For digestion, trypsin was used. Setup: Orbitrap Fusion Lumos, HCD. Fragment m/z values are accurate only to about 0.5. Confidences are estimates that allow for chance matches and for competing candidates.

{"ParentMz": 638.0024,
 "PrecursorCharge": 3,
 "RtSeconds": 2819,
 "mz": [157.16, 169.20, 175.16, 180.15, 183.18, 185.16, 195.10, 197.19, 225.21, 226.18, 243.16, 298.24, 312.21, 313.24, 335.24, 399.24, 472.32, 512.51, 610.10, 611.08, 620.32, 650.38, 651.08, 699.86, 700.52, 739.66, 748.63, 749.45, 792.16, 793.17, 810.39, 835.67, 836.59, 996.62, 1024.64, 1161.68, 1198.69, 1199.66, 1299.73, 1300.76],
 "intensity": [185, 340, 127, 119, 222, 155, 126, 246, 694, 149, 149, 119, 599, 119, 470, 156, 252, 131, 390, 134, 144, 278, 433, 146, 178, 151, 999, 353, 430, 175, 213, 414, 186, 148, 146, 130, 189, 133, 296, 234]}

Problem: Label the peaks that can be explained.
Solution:
335.24: y(3)
472.32: y(4)
810.39: y(7)
1198.69: y(10)
1299.73: y(11)
650.38: y(11)(2+)
699.86: y(12)(2+)
748.63: y(13)(2+)
792.16: y(14)(2+)
835.67: y(15)(2+)
243.16: b(2)
739.66: y(13)-18(2+)
225.21: b(2)-18
312.21: b(3)-18
399.24: b(4)-18 or b(8)-18(2+)
1300.76: y(11) iso1

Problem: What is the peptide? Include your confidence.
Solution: [+42.0106]-SLSSPVTTMRPQLHGMK
ID confidence: confident
Other contenders: none found

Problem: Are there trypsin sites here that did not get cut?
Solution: Zero.